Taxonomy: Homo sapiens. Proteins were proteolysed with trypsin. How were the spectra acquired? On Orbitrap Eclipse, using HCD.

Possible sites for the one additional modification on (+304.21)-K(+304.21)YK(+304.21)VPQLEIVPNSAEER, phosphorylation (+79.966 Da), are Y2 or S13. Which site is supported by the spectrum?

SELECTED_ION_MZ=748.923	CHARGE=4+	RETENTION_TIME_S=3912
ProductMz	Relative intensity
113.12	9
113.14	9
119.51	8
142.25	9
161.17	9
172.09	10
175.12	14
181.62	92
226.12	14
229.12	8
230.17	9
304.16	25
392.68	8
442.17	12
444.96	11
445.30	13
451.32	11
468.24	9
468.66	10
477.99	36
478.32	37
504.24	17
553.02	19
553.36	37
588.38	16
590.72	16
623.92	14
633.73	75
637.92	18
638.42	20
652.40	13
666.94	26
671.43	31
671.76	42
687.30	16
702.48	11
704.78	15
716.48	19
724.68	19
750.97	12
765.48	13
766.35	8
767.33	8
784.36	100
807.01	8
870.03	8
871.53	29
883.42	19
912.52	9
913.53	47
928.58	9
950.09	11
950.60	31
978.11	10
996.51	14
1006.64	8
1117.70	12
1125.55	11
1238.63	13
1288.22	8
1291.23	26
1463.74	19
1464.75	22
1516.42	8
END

The fragment evidence, b4³⁺ at 477.99, b8³⁺ at 633.73 and b9³⁺ at 671.43, agrees with S13 but not with Y2. Modification site S13, peptide (+304.21)-K(+304.21)YK(+304.21)VPQLEIVPNS(+79.97)AEER.

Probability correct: 99%
Interpreted peaks: 175.12 y1, 226.12 int(PQ), 304.16 y2, 392.68 y7-H3PO4²⁺, 444.96 b3³⁺, 445.30 b3³⁺ 13C, 468.24 int(PQLE), 477.99 b4³⁺, 478.32 b4³⁺ 13C, 504.24 y4, 553.02 b6³⁺, 553.36 b6³⁺ 13C, 590.72 b7³⁺, 633.73 b8³⁺, 666.94 b3²⁺, 671.43 b9³⁺, 671.76 b9³⁺ 13C, 687.30 y6-H3PO4, 716.48 b4²⁺, 784.36 y7-H3PO4, 883.42 y8-H3PO4, 950.09 b8²⁺, 996.51 y9-H3PO4, 1006.64 b9²⁺, 1125.55 y10-H3PO4, 1238.63 y11-H3PO4, 1463.74 y13-H3PO4, 1464.75 y13-H3PO4 13C